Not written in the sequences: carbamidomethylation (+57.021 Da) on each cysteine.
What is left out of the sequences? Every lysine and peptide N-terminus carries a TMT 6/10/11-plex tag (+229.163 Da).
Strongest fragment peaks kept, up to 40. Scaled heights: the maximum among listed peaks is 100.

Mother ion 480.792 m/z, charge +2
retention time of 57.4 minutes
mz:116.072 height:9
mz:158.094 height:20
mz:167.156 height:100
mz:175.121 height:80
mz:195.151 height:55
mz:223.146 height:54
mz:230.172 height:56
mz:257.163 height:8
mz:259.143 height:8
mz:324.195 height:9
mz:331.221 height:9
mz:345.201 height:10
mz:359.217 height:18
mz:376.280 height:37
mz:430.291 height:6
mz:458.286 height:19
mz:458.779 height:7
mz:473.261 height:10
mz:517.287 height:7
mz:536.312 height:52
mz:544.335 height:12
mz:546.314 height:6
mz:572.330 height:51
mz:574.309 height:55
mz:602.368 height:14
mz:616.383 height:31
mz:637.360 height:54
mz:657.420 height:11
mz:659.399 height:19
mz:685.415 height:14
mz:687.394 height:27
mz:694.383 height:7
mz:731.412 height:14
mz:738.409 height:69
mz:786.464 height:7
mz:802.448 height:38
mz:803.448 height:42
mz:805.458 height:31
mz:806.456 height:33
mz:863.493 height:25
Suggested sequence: ESAGLVR (98%)
Modified residues: only the fixed ones | Chemical formula: C38[13C]4H74N11[15N]O13 | Theoretical neutral mass: 959.5603 Da | Bonds covered: 5 of 6 | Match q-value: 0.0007 | Source protein: Inter-alpha-trypsin inhibitor heavy chain H4 (ITIH4, Q3T052) | Residues: 114-120 | Protein's organism: Bos taurus | Order not fixed by the main ion series: S2-A3
Fragment assignments: y1-NH3 (158.094) | y1 (175.121) | tag ion (230.172) | y2-NH3 (257.163) | a1 (331.221) | b1 (359.217) | b3 (517.287) | a4 (546.314) | b4 (574.309) | y6 (602.368) | a5 (659.399) | b5 (687.394) | b6 (786.464)

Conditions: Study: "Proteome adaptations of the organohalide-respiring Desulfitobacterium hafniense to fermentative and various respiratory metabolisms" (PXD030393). Sample: Desulfitobacterium hafniense DCB-2. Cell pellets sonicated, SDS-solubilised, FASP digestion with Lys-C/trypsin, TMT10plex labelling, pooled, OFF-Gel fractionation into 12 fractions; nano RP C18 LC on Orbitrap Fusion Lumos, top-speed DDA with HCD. Recorded for this sample: strain: DCB-2; material: cells; extract: OFF-Gel peptide fraction; fraction: 07. Digestion enzyme: trypsin. Acquired on Orbitrap Fusion Lumos with HCD.